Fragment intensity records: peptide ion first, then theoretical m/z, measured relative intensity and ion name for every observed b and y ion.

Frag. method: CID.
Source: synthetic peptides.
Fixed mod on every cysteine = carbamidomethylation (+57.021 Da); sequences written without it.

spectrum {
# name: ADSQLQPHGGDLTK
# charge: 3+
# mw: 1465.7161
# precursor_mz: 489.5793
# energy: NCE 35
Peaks
> 187.07:80 [b2]
> 274.10:20 [b3]
> 361.24:30 [y3]
> 364.19:40 [y7 2+]
> 402.16:20 [b4]
> 412.72:350 [y8 2+]
> 467.72:240 [b9 2+]
> 476.75:440 [y9 2+]
> 515.25:60 [b5]
> 533.29:889 [y5]
> 590.31:20 [y6]
> 597.32:130 [y11 2+]
> 640.83:999 [y12 2+]
> 643.30:40 [b6]
> 698.35:60 [y13 2+]
> 824.43:40 [y8]
}

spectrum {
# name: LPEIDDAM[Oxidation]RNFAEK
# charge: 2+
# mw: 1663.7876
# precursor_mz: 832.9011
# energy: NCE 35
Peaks
> 340.19:285 [b3]
> 568.30:428 [b5]
> 663.31:714 [y11 2+]
> 683.32:714 [b6]
> 727.83:856 [y12 2+]
> 759.85:571 [b13 2+]
> 764.40:143 [y6]
> 776.36:999 [y13 2+]
> 982.48:856 [y8]
> 1097.50:714 [y9]
> 1171.54:143 [b10]
> 1212.53:428 [y10]
> 1318.61:285 [b11]
> 1325.62:285 [y11]
> 1389.65:428 [b12]
> 1454.66:285 [y12]
> 1518.69:285 [b13]
}

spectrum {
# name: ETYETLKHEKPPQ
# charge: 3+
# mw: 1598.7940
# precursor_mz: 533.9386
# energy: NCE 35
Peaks
> 231.10:45 [b2]
> 244.13:68 [y2]
> 341.18:204 [y3]
> 368.19:386 [y6 2+]
> 394.16:23 [b3]
> 432.24:250 [y7 2+]
> 469.28:159 [y4]
> 488.78:454 [y8 2+]
> 501.75:91 [b8 2+]
> 523.20:91 [b4]
> 539.31:772 [y9 2+]
> 566.27:23 [b9 2+]
> 598.32:250 [y5]
> 603.83:454 [y10 2+]
> 630.32:45 [b10 2+]
> 678.84:114 [b11 2+]
> 685.36:999 [y11 2+]
> 727.37:500 [b12 2+]
> 735.38:204 [y6]
> 737.34:91 [b6]
}

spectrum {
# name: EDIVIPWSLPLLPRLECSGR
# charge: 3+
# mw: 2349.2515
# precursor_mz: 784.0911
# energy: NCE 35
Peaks
> 358.16:30 [b3]
> 439.22:50 [y7 2+]
> 457.23:60 [b4]
> 570.31:90 [b5]
> 649.36:30 [y11 2+]
> 749.41:20 [y13 2+]
> 842.45:10 [y14 2+]
> 890.98:999 [y15 2+]
> 947.52:120 [y16 2+]
> 997.06:60 [y17 2+]
}

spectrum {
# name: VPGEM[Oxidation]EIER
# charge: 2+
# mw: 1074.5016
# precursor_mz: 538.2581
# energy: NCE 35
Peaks
> 175.12:20 [y1]
> 197.13:20 [b2]
> 304.16:20 [y2]
> 383.19:20 [b4]
> 417.25:20 [y3]
> 440.20:10 [y7 2+]
> 488.72:999 [y8 2+]
> 530.23:30 [b5]
> 546.29:20 [y4]
> 693.32:40 [y5]
> 822.37:10 [y6]
> 879.39:140 [y7]
> 901.40:20 [b8]
> 976.44:30 [y8]
}

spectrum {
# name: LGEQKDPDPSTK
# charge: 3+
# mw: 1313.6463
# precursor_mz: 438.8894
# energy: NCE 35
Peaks
> 147.11:20 [y1]
> 171.11:90 [b2]
> 216.63:80 [y4 2+]
> 248.16:10 [y2]
> 278.66:10 [b5 2+]
> 300.16:60 [b3]
> 322.67:250 [y6 2+]
> 335.19:30 [y3]
> 336.17:250 [b6 2+]
> 380.18:40 [y7 2+]
> 384.70:30 [b7 2+]
> 428.21:210 [b4]
> 432.25:999 [y4]
> 444.23:10 [y8 2+]
> 508.26:170 [y9 2+]
> 534.25:20 [b10 2+]
> 547.27:50 [y5]
> 556.31:50 [b5]
> 572.78:300 [y10 2+]
> 584.78:130 [b11 2+]
> 601.29:939 [y11 2+]
> 644.33:210 [y6]
> 671.34:160 [b6]
> 759.35:20 [y7]
> 883.42:30 [b8]
}